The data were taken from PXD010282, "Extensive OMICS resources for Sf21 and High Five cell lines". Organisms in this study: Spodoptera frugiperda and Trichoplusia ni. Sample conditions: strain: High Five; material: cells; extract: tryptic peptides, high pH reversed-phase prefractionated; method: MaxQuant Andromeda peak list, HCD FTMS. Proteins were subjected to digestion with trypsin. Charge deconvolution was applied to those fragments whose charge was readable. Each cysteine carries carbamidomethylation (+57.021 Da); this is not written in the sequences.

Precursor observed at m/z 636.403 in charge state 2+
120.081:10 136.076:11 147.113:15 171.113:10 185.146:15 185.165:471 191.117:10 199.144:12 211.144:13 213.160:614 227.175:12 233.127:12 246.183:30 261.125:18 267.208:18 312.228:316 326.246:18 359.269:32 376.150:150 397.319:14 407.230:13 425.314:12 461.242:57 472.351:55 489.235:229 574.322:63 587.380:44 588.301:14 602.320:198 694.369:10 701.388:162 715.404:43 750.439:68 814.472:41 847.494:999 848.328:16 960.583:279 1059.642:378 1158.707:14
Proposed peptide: LVVLPYDLIVK
Estimated confidence: firm
Modified residues: none
Formula: C63H106N12O15
Calculated monoisotopic mass: 1270.7901 Da
Explained intensity: 93%
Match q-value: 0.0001
Measured neutral mass: 1270.791 Da
Order not shown by the fragments: none
Fragment assignments:
  136.076 imm. Y
  147.113 y1
  185.165 a2
  199.144 internal-VV
  211.144 internal-LP
  213.160 b2
  227.175 internal-LI
  246.183 y2
  261.125 internal-PY
  312.228 b3
  326.246 internal-LIV
  359.269 y3
  376.150 internal-PYD
  397.319 a4
  425.314 b4
  472.351 y4
  489.235 internal-LPYD
  587.380 y5
  602.320 internal-PYDLI
  701.388 internal-PYDLIV
  750.439 y6
  847.494 y7
  960.583 y8
  1059.642 y9
  1158.707 y10